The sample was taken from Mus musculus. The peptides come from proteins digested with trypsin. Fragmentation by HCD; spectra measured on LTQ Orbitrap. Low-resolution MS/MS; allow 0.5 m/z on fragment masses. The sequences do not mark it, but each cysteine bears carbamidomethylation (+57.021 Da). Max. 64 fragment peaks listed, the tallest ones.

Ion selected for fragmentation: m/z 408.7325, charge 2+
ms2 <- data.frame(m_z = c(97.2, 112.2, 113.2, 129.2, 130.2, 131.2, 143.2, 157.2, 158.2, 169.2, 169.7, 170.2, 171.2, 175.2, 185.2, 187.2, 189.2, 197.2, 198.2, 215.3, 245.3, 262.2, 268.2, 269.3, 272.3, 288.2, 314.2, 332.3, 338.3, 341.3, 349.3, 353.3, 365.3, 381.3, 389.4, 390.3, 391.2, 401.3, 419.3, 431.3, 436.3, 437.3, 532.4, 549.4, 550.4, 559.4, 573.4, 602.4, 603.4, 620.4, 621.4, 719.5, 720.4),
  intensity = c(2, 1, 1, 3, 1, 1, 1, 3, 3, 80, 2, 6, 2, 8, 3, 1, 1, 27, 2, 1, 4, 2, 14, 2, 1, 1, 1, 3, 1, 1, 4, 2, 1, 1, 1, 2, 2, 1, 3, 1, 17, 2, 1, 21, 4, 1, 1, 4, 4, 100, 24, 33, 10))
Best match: PVALSSSR 99%
Modifications: none
Chemical formula: C34H61N11O12
Theoretical neutral mass: 815.4501 Da
Explained intensity: 87%
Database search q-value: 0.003
Protein's organism: Mus musculus
Measured neutral mass: 815.450 Da
Specificity: one end was not made by the enzyme
Order not shown by the fragments: none
Annotated peaks:
  157.2 y1-H2O
  169.2 a2
  175.2 y1
  197.2 b2
  245.3 y2-NH3
  262.2 y2
  268.2 b3
  332.3 y3-NH3
  349.3 y3
  353.3 a4
  419.3 y4-NH3
  436.3 y4
  437.3 y4 M+1
  549.4 y5
  550.4 y5 M+1
  602.4 y6-H2O
  620.4 y6
  621.4 y6 M+1
  719.5 y7
  720.4 y7 M+1